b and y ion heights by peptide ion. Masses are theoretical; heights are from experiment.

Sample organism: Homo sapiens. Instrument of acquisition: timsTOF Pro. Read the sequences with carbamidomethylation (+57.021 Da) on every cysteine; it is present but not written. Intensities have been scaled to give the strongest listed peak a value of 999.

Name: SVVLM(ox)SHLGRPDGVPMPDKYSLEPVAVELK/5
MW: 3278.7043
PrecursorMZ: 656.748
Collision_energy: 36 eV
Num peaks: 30
260.197 703 y2
280.176 591 y5++
286.176 443 b3
378.237 964 y7++
389.239 605 y3
399.260 331 b4
488.308 380 y4
546.296 317 b5
559.345 999 y5
597.327 183 b11++
654.840 485 b12++
658.413 218 y6
683.351 204 b13++
732.885 640 b14++
755.466 844 y7
770.387 443 b7
781.411 478 b15++
794.435 464 y14++
846.932 774 b16++
883.471 584 b8
884.509 289 y8
908.482 324 y16++
986.527 77 y18++
997.593 183 y9
1044.040 239 y19++
1084.625 408 y10
1096.593 84 b10
1098.551 77 b20++
1247.688 211 y11
1263.130 246 b23++

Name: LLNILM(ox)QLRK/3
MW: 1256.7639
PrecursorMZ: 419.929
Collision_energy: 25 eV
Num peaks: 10
341.218 578 b3
346.200 383 y5++
402.742 590 y6++
416.298 454 y3
459.284 246 y7++
516.305 422 y8++
544.357 480 y4
572.847 344 y9++
691.392 999 y5
804.476 396 y6

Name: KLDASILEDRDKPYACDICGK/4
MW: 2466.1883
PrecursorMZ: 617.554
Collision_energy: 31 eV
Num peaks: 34
242.186 500 b2
357.213 515 b3
364.165 999 y3
371.229 872 b7++
376.657 641 y6++
412.175 686 y7++
477.249 455 y4
515.282 216 b5
542.234 283 y9++
571.314 373 b10++
592.276 403 y5
606.281 447 y10++
628.366 432 b6
628.828 447 b11++
692.875 522 b12++
741.451 500 b7
741.845 380 y12++
752.307 581 y6
799.359 320 y13++
822.933 731 b14++
823.344 298 y7
858.452 671 b15++
863.880 350 y14++
870.493 75 b8
920.422 298 y15++
938.467 440 b16++
976.964 626 y16++
986.407 201 y8
995.981 380 b17++
1020.480 343 y17++
1052.523 276 b18++
1055.998 253 y18++
1083.460 239 y9
1113.512 395 y19++

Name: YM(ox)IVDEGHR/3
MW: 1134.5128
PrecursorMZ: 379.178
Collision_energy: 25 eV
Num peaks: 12
311.106 284 b2
312.178 799 y2
369.199 999 y3
413.214 263 y7++
424.190 568 b3
481.208 494 b8++
498.242 757 y4
523.258 715 b4
613.269 631 y5
638.285 242 b5
712.337 315 y6
825.421 610 y7

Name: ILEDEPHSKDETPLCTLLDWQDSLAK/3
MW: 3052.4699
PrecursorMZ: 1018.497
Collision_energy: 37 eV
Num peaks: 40
331.234 356 y3
356.218 801 b3
418.266 386 y4
471.245 435 b4
525.267 623 b9++
533.293 485 y5
582.780 979 b10++
600.288 317 b5
645.340 435 y11++
647.302 267 b11++
661.352 504 y6
697.825 999 b12++
725.356 455 y12++
802.894 366 b14++
830.424 870 y14++
847.431 791 y7
880.948 396 y15++
882.909 406 b15++
921.431 247 b8
933.433 752 b16++
945.469 742 y16++
962.458 534 y8
989.975 801 b17++
1046.517 633 b18++
1049.526 346 b9
1067.030 99 y18++
1075.542 237 y9
1104.031 821 b19++
1188.626 514 y10
1227.602 702 y21++
1261.099 841 b21++
1289.674 386 y11
1293.596 287 b11
1318.613 198 b22++
1362.129 218 b23++
1394.643 495 b12
1414.158 485 y24++
1418.671 109 b24++
1449.704 841 y12
1470.700 603 y25++

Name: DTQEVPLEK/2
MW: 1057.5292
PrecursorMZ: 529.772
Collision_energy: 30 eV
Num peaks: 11
217.082 199 b2
276.155 173 y2
345.140 195 b3
389.239 232 y3
474.183 317 b4
486.292 999 y4
573.251 188 b5
585.361 347 y5
714.403 406 y6
842.462 383 y7
943.509 41 y8

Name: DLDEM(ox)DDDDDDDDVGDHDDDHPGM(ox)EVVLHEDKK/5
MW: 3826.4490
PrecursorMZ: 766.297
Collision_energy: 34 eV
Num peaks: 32
229.118 283 b2
275.208 378 y2
344.145 539 b3
390.235 358 y3
473.188 153 b4
484.282 216 y8++
519.277 189 y4
620.223 252 b5
622.321 130 y10++
650.832 208 y11++
656.336 665 y5
699.358 999 y12++
735.250 220 b6
769.420 169 y6
825.401 181 y14++
850.277 87 b7
868.489 134 y7
882.915 173 y15++
940.428 39 y16++
965.304 39 b8
967.557 39 y8
1008.958 114 y17++
1066.471 413 y18++
1094.982 189 y19++
1096.600 185 y9
1144.516 252 y20++
1202.030 208 y21++
1215.881 106 b21++
1243.635 110 y10
1300.657 212 y11
1397.709 43 y12
1540.439 224 b13

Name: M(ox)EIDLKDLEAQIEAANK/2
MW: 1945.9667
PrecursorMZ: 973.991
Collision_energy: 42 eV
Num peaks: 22
261.156 171 y2
277.085 73 b2
332.193 192 y3
390.169 124 b3
403.230 163 y4
505.196 171 b4
532.273 83 y5
618.280 49 b5
645.357 100 y6
746.375 90 b6
773.415 103 y7
844.452 101 y8
861.402 60 b7
973.495 216 y9
974.486 999 b8
1103.529 45 b9
1201.606 73 y11
1302.625 94 b11
1329.701 77 y12
1415.709 107 b12
1442.785 81 y13
1557.812 64 y14

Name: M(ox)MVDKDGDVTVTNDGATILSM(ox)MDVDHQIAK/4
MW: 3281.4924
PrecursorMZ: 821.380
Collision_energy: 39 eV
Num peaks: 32
218.150 890 y2
279.083 563 b2
331.234 436 y3
378.152 390 b3
454.678 754 b8++
493.179 627 b4
504.212 726 b9++
554.736 890 b10++
596.352 354 y5
602.278 390 y10++
621.273 572 b5
645.794 999 y11++
654.794 726 b12++
702.336 554 y12++
711.378 527 y6
736.300 436 b6
758.879 427 y13++
809.402 554 y14++
810.447 390 y7
844.921 500 y15++
873.432 354 y16++
908.349 245 b8
925.474 91 y8
930.945 327 y17++
987.967 354 y18++
1007.417 327 b9
1038.490 309 y19++
1088.025 490 y20++
1108.465 236 b10
1203.550 627 y10
1207.533 518 b11
1290.582 218 y11

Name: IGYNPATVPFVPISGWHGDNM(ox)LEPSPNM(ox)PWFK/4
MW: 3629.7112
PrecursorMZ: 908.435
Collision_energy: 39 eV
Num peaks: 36
294.181 141 y2
334.176 116 b3
448.219 355 b4
468.226 547 y7++
480.261 72 y3
511.742 248 y8++
545.272 141 b5
560.268 839 y9++
577.313 148 y4
616.309 122 b6
717.357 210 b7
724.349 94 y5
816.425 691 b8
838.392 163 y6
869.384 72 y14++
913.478 107 b9
918.975 198 b17++
935.444 540 y7
966.424 113 y16++
1004.999 154 b19++
1022.476 192 y8
1060.546 270 b10
1062.021 91 b20++
1087.975 166 y18++
1119.529 999 y9
1135.539 119 b21++
1159.615 160 b11
1188.033 138 y20++
1192.081 173 b22++
1236.559 185 y21++
1248.572 63 y10
1256.602 31 b23++
1286.093 79 y22++
1369.751 41 b13
1408.154 157 y24++
1457.688 38 y25++

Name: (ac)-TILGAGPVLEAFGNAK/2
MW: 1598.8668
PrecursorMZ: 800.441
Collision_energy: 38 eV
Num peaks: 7
389.214 902 y4
536.283 999 y5
607.320 505 y6
736.362 118 y7
849.446 269 y8
948.515 398 y9
1045.568 118 y10

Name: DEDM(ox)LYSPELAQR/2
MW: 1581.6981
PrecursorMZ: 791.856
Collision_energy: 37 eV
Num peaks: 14
303.178 440 y2
360.104 999 b3
374.215 376 y3
487.299 80 y4
507.139 671 b4
616.341 176 y5
620.223 440 b5
713.394 903 y6
783.287 272 b6
800.426 639 y7
870.319 352 b7
963.489 719 y8
1076.573 536 y9
1209.498 88 b10

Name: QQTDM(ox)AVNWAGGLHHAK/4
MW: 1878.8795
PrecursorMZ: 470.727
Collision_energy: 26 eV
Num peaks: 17
218.150 429 y2
257.124 999 b2
355.209 396 y3
358.172 630 b3
360.201 456 y7++
395.720 389 y8++
473.199 516 b4
488.759 523 y9++
492.268 315 y4
545.781 322 y10++
595.315 335 y11++
620.234 476 b5
662.373 201 y6
691.272 804 b6
719.395 691 y7
790.432 865 y8
976.511 255 y9

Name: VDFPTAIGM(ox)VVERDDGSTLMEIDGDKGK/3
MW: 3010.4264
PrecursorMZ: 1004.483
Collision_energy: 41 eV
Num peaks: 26
332.229 569 y3
362.171 546 b3
459.224 337 b4
504.278 279 y5
560.271 395 b5
619.305 128 y6
631.309 616 b6
732.389 581 y7
733.346 604 y14++
744.393 314 b7
861.431 685 y8
903.422 593 b17++
933.431 999 y17++
948.450 476 b9
982.965 767 y18++
992.472 953 y9
1010.488 895 b19++
1032.499 662 y19++
1106.017 267 y20++
1134.528 476 y21++
1140.530 837 b21++
1146.586 407 b11
1191.070 709 y22++
1226.588 476 y23++
1277.112 290 y24++
1325.639 651 y25++